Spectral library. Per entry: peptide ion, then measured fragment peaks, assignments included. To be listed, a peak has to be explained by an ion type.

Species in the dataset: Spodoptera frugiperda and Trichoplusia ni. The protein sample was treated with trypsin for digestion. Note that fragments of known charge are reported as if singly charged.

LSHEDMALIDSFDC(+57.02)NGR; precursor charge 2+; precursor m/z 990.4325
320.170; 24 b3-H2O / 338.182; 29 b3 / 506.219; 32 y4 / 564.240; 19 b5-H2O / 582.251; 25 b5
855.340; 100 y7 / 890.364; 22 y15^2 / 970.373; 96 y8 / 1083.453; 70 y9 / 1196.553; 28 y10
1267.570; 69 y11 / 1398.605; 26 y12 / 1642.690; 68 y14
Chance of being right: 99%

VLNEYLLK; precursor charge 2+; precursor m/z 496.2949
129.102; 5 y1-H2O / 130.086; 5 y1-NH3 / 136.076; 6 Imm-Y / 147.113; 11 y1 / 185.165; 61 a2
213.160; 16 b2 / 216.098; 2 internal-NE-CO / 226.082; 1 internal-NE-H2O / 228.135; 3 internal-LN / 244.093; 14 internal-NE
249.162; 1 internal-YL-CO / 260.197; 14 y2 / 277.154; 1 internal-YL / 357.178; 3 internal-LNE / 373.282; 13 y3
406.197; 3 internal-EYL / 407.156; 37 internal-NEY / 520.240; 23 internal-LNEY / 536.345; 13 y4 / 647.376; 2 y5-H2O
665.385; 13 y5 / 762.406; 11 y6-NH3 / 779.431; 100 y6 / 875.493; 3 y7-NH3 / 892.516; 47 y7
Chance of being right: 99%